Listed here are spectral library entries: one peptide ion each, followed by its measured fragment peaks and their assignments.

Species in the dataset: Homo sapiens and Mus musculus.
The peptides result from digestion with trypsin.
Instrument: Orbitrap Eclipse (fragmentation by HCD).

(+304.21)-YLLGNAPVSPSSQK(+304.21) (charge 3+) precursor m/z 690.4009
{136.076, 12%} = imm(Y)
{157.097, 20%} = int SP-CO
{169.134, 36%} = int PV-CO
{171.076, 12%}
{172.072, 9%} = int GN
{175.119, 19%}
{181.477, 33%}
{185.092, 18%} = int SP
{197.129, 25%} = int PV
{198.087, 12%}
{230.170, 10%}
{254.114, 14%} = int SPS-H2O
{266.150, 10%} = int PVS-H2O
{272.124, 10%} = int SPS
{284.161, 28%} = int PVS
{288.203, 25%}
{305.215, 23%} = tag ion
{388.288, 11%}
{425.752, 17%} = y5++
{440.283, 16%} = a1+
{451.320, 70%} = y1+
{468.278, 71%} = b1+
{532.342, 19%}
{562.352, 10%} = y2-NH3+
{579.379, 21%} = y2+
{581.362, 100%} = b2+
{601.367, 25%}
{666.411, 38%} = y3+
{694.446, 56%} = b3+
{730.409, 21%}
{751.467, 49%} = b4+
{753.443, 39%} = y4+
{837.515, 18%} = a5+
{850.495, 54%} = y5+
{865.510, 77%} = b5+
{893.472, 66%}
{908.552, 14%} = a6+
{936.547, 65%} = b6+
{1006.557, 10%}
{1063.578, 29%}
Estimated confidence: firm, 99%

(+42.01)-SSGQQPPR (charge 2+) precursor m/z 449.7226
{145.061, 16%} = int SG
{158.092, 9%} = y1-NH3+
{162.087, 8%}
{168.077, 5%}
{169.061, 8%}
{175.119, 61%} = y1+
{181.061, 14%}
{181.475, 26%}
{185.116, 5%}
{186.087, 14%} = int GQ
{199.071, 15%} = b2-H2O+
{208.108, 6%}
{210.087, 8%}
{212.139, 10%}
{238.082, 12%}
{240.098, 10%}
{255.109, 12%} = int SGQ-H2O
{255.145, 23%} = y2-NH3+
{256.093, 9%} = b3-H2O+
{272.172, 27%} = y2+
{273.119, 19%} = int SGQ
{297.120, 7%}
{305.215, 9%}
{309.192, 6%}
{324.130, 8%}
{334.241, 7%}
{351.214, 11%} = y3-H2O+
{352.198, 27%} = y3-NH3+
{363.199, 7%}
{366.141, 7%}
{369.225, 100%} = y3+
{479.273, 12%} = y4-H2O+
{480.256, 18%} = y4-NH3+
{497.283, 29%} = y4+
{591.288, 6%}
{608.315, 12%} = y5-NH3+
{625.341, 12%} = y5+
{665.335, 6%} = y6-NH3+
{682.362, 22%} = y6+
{769.393, 8%} = y7+
Estimated confidence: firm, 99%

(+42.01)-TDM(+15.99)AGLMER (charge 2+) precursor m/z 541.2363
{120.081, 5%}
{136.076, 7%}
{158.092, 9%} = y1-NH3+
{171.076, 11%}
{173.129, 6%}
{175.119, 55%} = y1+
{181.475, 12%}
{182.045, 22%}
{195.076, 6%}
{199.071, 13%}
{207.643, 5%}
{213.087, 14%}
{226.119, 9%}
{233.095, 5%} = int ME-CO
{241.082, 62%} = b2-H2O+
{242.150, 9%} = int AGL
{261.090, 10%} = int ME
{263.070, 22%} = int DM(+15.99)
{269.125, 12%}
{287.135, 12%} = y2-NH3+
{288.203, 16%}
{304.162, 15%} = y2+
{305.215, 8%}
{335.696, 12%}
{343.668, 6%}
{388.118, 26%} = b3-H2O+
{406.128, 7%} = b3+
{418.176, 13%} = y3-NH3+
{435.202, 31%} = y3+
{442.274, 11%}
{451.320, 18%}
{533.301, 7%}
{548.286, 24%} = y4+
{580.363, 9%}
{605.308, 100%} = y5+
{676.345, 85%} = y6+
{686.329, 17%}
{742.355, 8%}
{759.382, 25%} = y7-CH4SO+
{874.408, 17%} = y8-CH4SO+
Estimated confidence: firm, 99%

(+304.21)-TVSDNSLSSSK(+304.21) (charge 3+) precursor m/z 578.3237
{166.050, 24%}
{173.128, 10%}
{181.478, 19%}
{227.102, 11%}
{230.170, 15%}
{233.055, 13%}
{233.180, 11%}
{299.098, 9%}
{305.214, 22%} = tag ion
{362.236, 14%}
{388.288, 8%}
{406.262, 44%} = b1+
{445.730, 31%}
{451.320, 56%} = y1+
{454.736, 20%}
{463.283, 38%}
{477.335, 8%} = a2+
{487.320, 13%} = b2-H2O+
{505.330, 66%} = b2+
{534.357, 19%}
{538.352, 53%} = y2+
{544.342, 8%}
{562.352, 89%}
{574.352, 10%} = b3-H2O+
{592.363, 39%} = b3+
{625.384, 47%} = y3+
{633.425, 10%}
{661.420, 54%}
{676.394, 10%}
{694.404, 8%} = y4-H2O+
{707.389, 100%} = b4+
{712.416, 80%} = y4+
{821.432, 51%} = b5+
{854.457, 19%}
{880.469, 17%} = a6+
{890.453, 62%} = b6-H2O+
{908.464, 48%} = b6+
{911.479, 19%}
{1012.526, 9%}
{1040.521, 10%}
Estimated confidence: firm, 99%

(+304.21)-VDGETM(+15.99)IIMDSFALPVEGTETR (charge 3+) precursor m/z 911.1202
{120.081, 18%} = imm(F)
{136.076, 10%}
{169.134, 21%} = int PV-CO
{175.119, 13%} = y1+
{181.477, 73%}
{197.129, 12%} = int PV
{235.108, 11%} = int SF
{276.167, 22%} = y2+
{305.215, 12%} = tag ion
{376.288, 10%} = a1+
{394.709, 37%}
{404.283, 36%} = b1+
{418.299, 13%}
{451.320, 17%}
{468.227, 51%}
{477.232, 16%}
{517.367, 15%}
{519.310, 19%} = b2+
{530.326, 12%}
{563.279, 22%} = y5+
{564.404, 9%}
{578.329, 16%}
{705.374, 33%} = b4+
{741.392, 28%}
{762.395, 10%}
{788.410, 42%} = b5-H2O+
{806.422, 36%} = b5+
{840.460, 17%}
{871.416, 12%} = y8-NH3+
{888.441, 100%} = y8+
{935.446, 12%} = b6-H2O+
{953.456, 81%} = b6+
{1001.525, 23%} = y9+
{1066.540, 33%} = b7+
{1072.561, 28%} = y10+
{1139.609, 12%}
{1179.626, 11%} = b8+
{1219.629, 11%} = y11+
{1306.659, 15%} = y12+
{1552.727, 15%} = y14+
Estimated confidence: firm, 99%

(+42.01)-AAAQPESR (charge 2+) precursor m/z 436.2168
{143.081, 19%} = int AA
{157.097, 6%} = a2+
{158.092, 17%} = y1-NH3+
{175.119, 31%} = y1+
{180.113, 4%}
{181.097, 6%}
{181.473, 31%}
{181.480, 28%}
{183.076, 5%}
{185.092, 98%} = b2+
{199.108, 16%} = int PE-CO
{200.103, 13%} = int AQ
{202.118, 6%}
{208.108, 9%}
{209.092, 7%} = int PE-H2O
{220.160, 9%}
{227.102, 18%} = int PE
{228.134, 5%} = a3+
{244.140, 5%} = y2-H2O+
{244.626, 5%} = y4++
{245.124, 14%} = y2-NH3+
{256.129, 17%} = b3+
{262.151, 81%} = y2+
{274.170, 7%}
{299.651, 10%} = y5-H2O++
{314.135, 6%} = int PES
{356.157, 7%}
{373.183, 5%} = y3-H2O+
{391.193, 11%} = y3+
{453.209, 4%}
{470.235, 8%} = y4-H2O+
{471.219, 22%} = y4-NH3+
{488.246, 100%} = y4+
{488.273, 4%}
{581.267, 6%}
{598.293, 9%} = y5-H2O+
{599.278, 16%} = y5-NH3+
{616.304, 12%} = y5+
{687.340, 11%} = y6+
{758.374, 4%} = y7+
Estimated confidence: firm, 99%